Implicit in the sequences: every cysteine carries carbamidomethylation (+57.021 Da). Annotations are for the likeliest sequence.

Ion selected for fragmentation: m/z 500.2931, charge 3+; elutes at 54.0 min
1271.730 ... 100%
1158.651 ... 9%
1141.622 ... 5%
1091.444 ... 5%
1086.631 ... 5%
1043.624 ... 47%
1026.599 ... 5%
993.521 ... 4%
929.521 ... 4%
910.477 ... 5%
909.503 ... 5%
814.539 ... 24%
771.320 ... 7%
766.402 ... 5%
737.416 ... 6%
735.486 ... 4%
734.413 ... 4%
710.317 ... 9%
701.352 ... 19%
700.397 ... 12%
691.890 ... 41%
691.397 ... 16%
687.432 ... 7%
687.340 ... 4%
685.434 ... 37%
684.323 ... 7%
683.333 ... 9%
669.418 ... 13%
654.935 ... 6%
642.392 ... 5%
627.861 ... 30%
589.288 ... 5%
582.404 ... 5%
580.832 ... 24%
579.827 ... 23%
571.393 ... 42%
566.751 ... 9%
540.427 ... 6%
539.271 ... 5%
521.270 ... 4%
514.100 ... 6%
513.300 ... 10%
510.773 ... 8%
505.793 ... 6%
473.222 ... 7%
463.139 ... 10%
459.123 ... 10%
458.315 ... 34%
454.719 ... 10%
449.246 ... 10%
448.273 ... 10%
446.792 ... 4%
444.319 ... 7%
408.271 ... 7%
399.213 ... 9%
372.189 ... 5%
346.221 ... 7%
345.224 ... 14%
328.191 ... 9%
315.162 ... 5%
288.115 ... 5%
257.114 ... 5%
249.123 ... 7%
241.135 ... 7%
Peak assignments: 345.224 y3, 458.315 y4, 571.393 y5, 685.434 y6, 1043.624 y9, 1158.651 y10, 579.827 y10²⁺, 1271.730 y11, 700.397 y12²⁺, 1026.599 y9-NH3, 1141.622 y10-NH3, 627.861 y11-NH3²⁺, 691.397 y12-H2O²⁺, 691.890 y12-NH3²⁺, 372.189 internal EKN
Interpretation: VQIDTEKNILLGR
Match probability: 99%
Molecular formula: C65H115N19O21; Theoretical neutral mass: 1497.8515 Da; Mass error: +4.0 ppm; Explained intensity: 53%; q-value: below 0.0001; Source protein: NADH dehydrogenase subunit G (SAMN05444388_101710, A0A1M6QB21); Residues the ladder does not order: T5-K7, L11-R13

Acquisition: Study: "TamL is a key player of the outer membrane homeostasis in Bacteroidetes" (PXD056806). Organism: Flavobacterium johnsoniae. Recorded for this sample: medium: CYE medium. Protein digestion was performed with trypsin. Mass spectrometer used: timsTOF Pro.